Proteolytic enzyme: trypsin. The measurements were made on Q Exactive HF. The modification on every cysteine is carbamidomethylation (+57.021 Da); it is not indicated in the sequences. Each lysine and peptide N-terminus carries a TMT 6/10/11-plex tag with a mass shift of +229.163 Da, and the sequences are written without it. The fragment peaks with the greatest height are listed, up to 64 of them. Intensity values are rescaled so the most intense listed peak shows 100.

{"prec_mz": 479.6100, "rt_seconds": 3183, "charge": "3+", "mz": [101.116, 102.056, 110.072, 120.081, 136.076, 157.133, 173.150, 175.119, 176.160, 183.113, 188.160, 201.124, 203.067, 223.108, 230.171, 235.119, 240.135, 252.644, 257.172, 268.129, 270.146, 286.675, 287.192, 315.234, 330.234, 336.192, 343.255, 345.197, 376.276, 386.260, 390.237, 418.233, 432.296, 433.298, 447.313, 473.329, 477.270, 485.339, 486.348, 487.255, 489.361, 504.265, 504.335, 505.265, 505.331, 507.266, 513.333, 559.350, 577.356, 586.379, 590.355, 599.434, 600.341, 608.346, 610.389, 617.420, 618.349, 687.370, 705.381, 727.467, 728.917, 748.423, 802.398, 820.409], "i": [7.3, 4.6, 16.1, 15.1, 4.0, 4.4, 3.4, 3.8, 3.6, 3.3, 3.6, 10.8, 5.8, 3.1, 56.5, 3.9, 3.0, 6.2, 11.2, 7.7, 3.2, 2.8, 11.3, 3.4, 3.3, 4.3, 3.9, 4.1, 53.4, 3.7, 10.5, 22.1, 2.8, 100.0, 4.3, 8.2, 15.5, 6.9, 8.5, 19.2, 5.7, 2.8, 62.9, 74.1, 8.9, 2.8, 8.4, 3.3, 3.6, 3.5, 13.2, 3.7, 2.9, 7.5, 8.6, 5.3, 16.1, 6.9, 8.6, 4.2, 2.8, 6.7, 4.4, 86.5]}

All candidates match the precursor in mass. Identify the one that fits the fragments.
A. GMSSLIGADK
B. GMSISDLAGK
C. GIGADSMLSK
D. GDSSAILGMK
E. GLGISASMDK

B

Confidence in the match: 0.90
Identified fragments:
mz,ion
183.113,internal SI-H2O
201.124,internal SI
203.067,internal SD
230.171,whole tag
287.192,b1
376.276,y1
390.237,a2
418.233,b2
433.298,y2
477.270,a3
487.255,b3-H2O
504.335,y3
505.265,b3
590.355,a4
600.341,b4-H2O
617.420,y4
618.349,b4
687.370,b5-H2O
705.381,b5
802.398,b6-H2O
820.409,b6